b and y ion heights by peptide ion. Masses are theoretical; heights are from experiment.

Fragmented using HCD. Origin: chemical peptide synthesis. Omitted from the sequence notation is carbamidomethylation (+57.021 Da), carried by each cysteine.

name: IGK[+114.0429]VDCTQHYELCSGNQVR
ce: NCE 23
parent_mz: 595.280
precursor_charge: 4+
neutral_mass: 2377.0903
mz: [171.1128, 175.1190, 258.6481, 274.1874, 287.1588, 330.6748, 402.2459, 410.6902, 413.2507, 467.2322, 482.5541, 512.3191, 516.2889, 520.2488, 573.3104, 573.5923, 577.2746, 627.3461, 658.8062, 659.6245, 660.3423, 702.3107, 723.3275, 736.6689, 755.6760, 779.8696, 787.3767, 820.3730, 859.8849, 903.4009, 931.9116, 988.9331]
abundance: [1, 5, 3, 8, 4, 9, 11, 11, 3, 2, 10, 3, 21, 9, 36, 3, 3, 2, 2, 1, 67, 5, 63, 3, 4, 100, 1, 10, 21, 5, 4, 2]
assignment: ["b2", "y1", "y4^2", "y2", "y5^2", "y6^2", "y3", "y7^2", "b3", "y8^2", "b11^3", "b4", "y4", "b12^3", "y5", "b13^3", "b9^2", "b5", "b10^2", "b16^3", "y6", "b17^3", "b11^2", "y17^3", "y18^3", "b12^2", "b6", "y7", "b13^2", "b14^2", "b15^2", "b16^2"]

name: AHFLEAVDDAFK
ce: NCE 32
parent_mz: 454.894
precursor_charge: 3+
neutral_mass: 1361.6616
mz: [147.1128, 183.1128, 209.1033, 294.1812, 299.6528, 347.6740, 356.1717, 365.2183, 469.2558, 480.2453, 595.2722, 598.2984, 669.3355, 694.3406, 765.3777]
abundance: [23, 1, 42, 32, 2, 2, 68, 25, 26, 26, 100, 42, 50, 22, 11]
assignment: ["y1", "y3^2", "b2", "y2", "b5^2", "y6^2", "b3", "y3", "b4", "y4", "y5", "b5", "b6", "y6", "y7"]

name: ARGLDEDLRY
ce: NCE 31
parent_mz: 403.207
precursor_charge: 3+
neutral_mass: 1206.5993
mz: [182.0812, 228.1455, 257.1426, 285.1670, 338.1823, 398.2510, 451.2664, 513.2780, 513.7700, 566.2933, 642.3206, 695.3359, 757.3475, 810.3629]
abundance: [54, 12, 3, 21, 52, 51, 100, 98, 3, 64, 13, 15, 12, 3]
assignment: ["y1", "b2", "b5^2", "b3", "y2", "b4", "y3", "b5", "b9^2", "y4", "b6", "y5", "b7", "y6"]

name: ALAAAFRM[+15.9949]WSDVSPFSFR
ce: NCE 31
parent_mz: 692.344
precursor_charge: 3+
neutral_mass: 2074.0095
mz: [175.1190, 185.1284, 256.1656, 322.1874, 327.1739, 327.2027, 370.6899, 398.2398, 409.2194, 545.3082, 556.2878, 561.2817, 618.7952, 653.3406, 668.3293, 701.4093, 711.8453, 740.3726, 765.8616, 848.4447, 874.9143, 910.4329, 945.9514, 954.4680, 1002.4935, 1034.5240, 1041.5000, 1121.5560, 1227.5793, 1236.5830, 1335.6514]
abundance: [8, 84, 36, 2, 21, 7, 8, 6, 8, 2, 10, 1, 6, 63, 2, 4, 3, 50, 5, 5, 40, 48, 100, 16, 2, 3, 11, 2, 2, 10, 3]
assignment: ["y1", "b2", "b3", "y2", "y5^2", "b4", "y6^2", "b5", "y3", "b6", "y4", "b10^2", "b11^2", "y5", "b12^2", "b7", "b13^2", "y6", "y12^2", "b8", "y14^2", "y15^2", "y16^2", "y8", "y17^2", "b9", "y9", "b10", "y10", "b11", "b12"]

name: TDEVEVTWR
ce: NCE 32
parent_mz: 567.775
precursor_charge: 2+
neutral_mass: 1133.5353
mz: [175.1190, 217.0819, 346.1245, 361.1983, 459.7376, 462.2459, 561.3143, 690.3569, 789.4254, 918.4680, 1033.4949]
abundance: [33, 68, 54, 12, 2, 31, 42, 100, 57, 52, 12]
assignment: ["y1", "b2", "b3", "y2", "y7^2", "y3", "y4", "y5", "y6", "y7", "y8"]

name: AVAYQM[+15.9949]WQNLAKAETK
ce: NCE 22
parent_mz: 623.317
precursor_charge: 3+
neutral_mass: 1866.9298
mz: [171.1128, 242.1499, 248.1605, 405.2133, 501.7826, 533.2719, 594.8222, 668.3399, 732.3692, 810.8956, 813.9009, 849.4194]
abundance: [20, 9, 3, 2, 1, 1, 3, 9, 20, 2, 30, 100]
assignment: ["b2", "b3", "y2", "b4", "y9^2", "b5", "y10^2", "y11^2", "y12^2", "b14^2", "y13^2", "y14^2"]

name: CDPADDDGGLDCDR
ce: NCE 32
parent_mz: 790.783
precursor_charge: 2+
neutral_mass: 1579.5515
mz: [175.1190, 276.0649, 290.1459, 373.1176, 444.1548, 450.1765, 559.1817, 565.2035, 653.2542, 678.2875, 710.7677, 735.3090, 792.3305, 907.3574, 1022.3843, 1131.3895, 1137.4113, 1208.4484, 1305.5012]
abundance: [17, 39, 3, 9, 5, 29, 3, 18, 100, 7, 3, 14, 56, 32, 30, 3, 47, 28, 52]
assignment: ["y1", "b2", "y2", "b3", "b4", "y3", "b5", "y4", "y12^2", "y5", "y13^2", "y6", "y7", "y8", "y9", "b11", "y10", "y11", "y12"]

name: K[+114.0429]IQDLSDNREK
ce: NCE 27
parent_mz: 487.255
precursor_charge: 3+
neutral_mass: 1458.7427
mz: [147.1128, 273.6534, 300.1610, 331.1668, 356.2292, 356.7030, 374.6828, 431.2249, 484.2878, 488.7383, 546.2994, 552.7676, 599.3148, 609.3097, 657.3259, 661.3264, 712.3988, 748.3584, 861.4424, 976.4694, 1104.5280]
abundance: [12, 38, 7, 5, 13, 5, 21, 63, 7, 17, 17, 100, 47, 48, 8, 23, 12, 54, 6, 11, 5]
assignment: ["y1", "y4^2", "b4^2", "y5^2", "b2", "b5^2", "y6^2", "y7^2", "b3", "y8^2", "y4", "y9^2", "b4", "y10^2", "b10^2", "y5", "b5", "y6", "y7", "y8", "y9"]

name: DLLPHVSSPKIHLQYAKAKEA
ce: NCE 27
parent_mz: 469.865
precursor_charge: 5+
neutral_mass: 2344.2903
mz: [229.1183, 342.2024, 347.1925, 386.8804, 418.2296, 424.5751, 454.7455, 499.6243, 511.2875, 528.6350, 546.3246, 557.6457, 576.3140, 579.8170, 590.6685, 600.6649, 617.3617, 636.3589, 668.7057, 700.4064, 748.9328, 780.4250, 835.9648, 885.4991, 1021.5677]
abundance: [67, 6, 6, 8, 11, 8, 3, 14, 17, 8, 11, 39, 6, 28, 53, 3, 11, 100, 56, 6, 8, 14, 14, 6, 6]
assignment: ["b2", "b3", "y3", "y10^3", "y4", "y11^3", "y8^2", "y13^3", "y9^2", "y14^3", "y5", "y15^3", "b5", "y10^2", "y16^3", "b16^3", "y6", "y11^2", "y18^3", "y12^2", "y13^2", "y7", "y15^2", "y16^2", "y9"]

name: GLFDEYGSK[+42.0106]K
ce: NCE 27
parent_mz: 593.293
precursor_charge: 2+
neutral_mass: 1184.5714
mz: [147.1128, 171.1128, 317.2183, 318.1812, 404.2504, 433.2082, 461.2718, 508.2402, 562.2507, 564.7822, 624.3351, 725.3141, 753.3777, 782.3356, 868.4047, 1015.4731, 1039.4731]
abundance: [7, 28, 7, 11, 11, 8, 52, 62, 6, 4, 62, 4, 46, 1, 100, 87, 1]
assignment: ["y1", "b2", "y2", "b3", "y3", "b4", "y4", "y8^2", "b5", "y9^2", "y5", "b6", "y6", "b7", "y7", "y8", "b9"]

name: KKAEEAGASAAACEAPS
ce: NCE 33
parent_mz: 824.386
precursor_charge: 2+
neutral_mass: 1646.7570
mz: [203.1026, 257.1972, 274.1397, 328.2343, 457.2769, 472.2458, 507.7644, 543.2829, 586.3195, 623.2982, 657.3566, 687.8195, 723.3381, 785.4152, 872.4472, 943.4843, 1014.5214, 1085.5586, 1245.5892, 1374.6318, 1445.6689]
abundance: [100, 2, 12, 2, 1, 2, 6, 7, 2, 6, 5, 11, 12, 7, 4, 7, 12, 16, 4, 6, 23]
assignment: ["y2", "b2", "y3", "b3", "b4", "b10^2", "b11^2", "b12^2", "b5", "b13^2", "b6", "b14^2", "b15^2", "b8", "b9", "b10", "b11", "b12", "b13", "b14", "b15"]

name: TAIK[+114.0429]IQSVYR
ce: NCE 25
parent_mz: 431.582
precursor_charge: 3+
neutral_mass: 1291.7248
mz: [173.0921, 175.1190, 219.1290, 262.6450, 264.6606, 286.1761, 321.2027, 326.6743, 338.1823, 383.2163, 385.2320, 437.2507, 504.2853, 524.2827, 528.3140, 560.8273, 596.3458, 641.3981, 652.3413, 765.4254, 769.4567, 856.4887, 1007.5632]
abundance: [42, 7, 2, 2, 7, 7, 6, 5, 25, 1, 4, 17, 26, 100, 15, 64, 6, 12, 47, 31, 1, 2, 5]
assignment: ["b2", "y1", "y3^2", "y4^2", "b4^2", "b3", "b5^2", "y5^2", "y2", "y6^2", "b6^2", "y3", "y7^2", "y4", "b4", "y8^2", "y9^2", "b5", "y5", "y6", "b6", "b7", "y7"]

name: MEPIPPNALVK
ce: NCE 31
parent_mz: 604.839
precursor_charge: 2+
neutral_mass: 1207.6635
mz: [147.1128, 261.0904, 358.1431, 369.7291, 471.2272, 474.7975, 641.3981, 738.4509, 851.5349, 948.5877]
abundance: [1, 18, 7, 56, 2, 4, 6, 100, 2, 17]
assignment: ["y1", "b2", "b3", "y7^2", "b4", "y9^2", "y6", "y7", "y8", "y9"]